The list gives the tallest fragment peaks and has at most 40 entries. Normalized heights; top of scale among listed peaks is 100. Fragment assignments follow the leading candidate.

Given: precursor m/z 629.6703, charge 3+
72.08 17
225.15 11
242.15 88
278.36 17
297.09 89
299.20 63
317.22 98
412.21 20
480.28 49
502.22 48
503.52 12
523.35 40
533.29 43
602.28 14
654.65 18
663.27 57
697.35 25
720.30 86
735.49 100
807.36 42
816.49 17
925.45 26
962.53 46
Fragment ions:
  317.22 y3 +GLK
  480.28 y4 +Y
  962.53 y10
  925.45 b9
  72.08 immonium V
Sequences that fit:
1. TANYAASFVAGVAALYGLK 0.60

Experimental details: Derived from Apis mellifera. Sample conditions: material: sperm; time: adult male, 2-3 weeks after emergence; method: MudPIT, strong cation exchange then C18, Agilent QTOF. Proteins were subjected to digestion with trypsin.